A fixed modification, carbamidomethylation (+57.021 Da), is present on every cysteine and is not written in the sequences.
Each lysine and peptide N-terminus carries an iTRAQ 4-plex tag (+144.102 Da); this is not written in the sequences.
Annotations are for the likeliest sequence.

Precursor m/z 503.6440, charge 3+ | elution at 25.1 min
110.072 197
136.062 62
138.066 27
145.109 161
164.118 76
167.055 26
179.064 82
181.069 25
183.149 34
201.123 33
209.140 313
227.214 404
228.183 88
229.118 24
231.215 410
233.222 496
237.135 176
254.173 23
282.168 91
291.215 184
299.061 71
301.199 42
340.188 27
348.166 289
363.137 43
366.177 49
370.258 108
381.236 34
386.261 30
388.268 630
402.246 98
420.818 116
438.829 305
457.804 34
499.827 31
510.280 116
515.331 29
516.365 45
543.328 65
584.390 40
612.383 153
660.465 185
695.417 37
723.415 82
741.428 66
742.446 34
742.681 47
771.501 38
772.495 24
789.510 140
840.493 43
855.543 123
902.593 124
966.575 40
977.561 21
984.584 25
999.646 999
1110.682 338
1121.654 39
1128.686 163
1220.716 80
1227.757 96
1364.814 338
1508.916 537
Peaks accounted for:
291.215	y1 +K
388.268	y2 +P
660.465	y3 +K
789.510	y4 +E
902.593	y5 +L
999.646	y6 +P
1128.686	y7 +E
1227.757	y8 +V
282.168	b1 +H
381.236	b2 +V
510.280	b3 +E
1121.654	b7
370.258	y2-H2O
771.501	y4-H2O
1110.682	y7-H2O
254.173	a1
1508.916	prec
340.188	int. EPL
515.331	int. LEK
612.383	int. PLEK
110.072	imm H
145.109	tag ion
Peptide matches: {"HVEPLEKPK": "99%"}
PTMs: only the fixed ones | Elemental formula: C61[13C]9H117N16[15N]3O17 | Monoisotopic mass: 1507.9088 Da | Precursor mass error: +0.9 ppm | Explained intensity: 50% | From protein: DNA topoisomerase 1 (topA, A0AB74E9J4) | Location: 673-681 | Protein's organism: Neisseria gonorrhoeae

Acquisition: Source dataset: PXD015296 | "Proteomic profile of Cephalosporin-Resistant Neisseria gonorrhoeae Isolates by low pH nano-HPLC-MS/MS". Sampled organism(s): Neisseria gonorrhoeae. The study compares the whole-cell proteomes of three extended-spectrum cephalosporin-resistant Neisseria gonorrhoeae clinical isolates with the susceptible reference strain ATCC 49226 to explore resistance mechanisms. All four strains were labelled with iTRAQ 4plex, mixed, and fractionated by high-pH reversed-phase chromatography before low-pH nano-LC-MS/MS. Cells grown 20 h on GC agar, lysed in urea/SDS with sonication, reduced, alkylated, acetone-precipitated, trypsin-digested, iTRAQ 4plex labelled and pooled; high-pH RP fractionation into 12 fractions; nano-LC C18 on Q Exactive. The digestion used trypsin. Measurements were performed with Q Exactive as the instrument.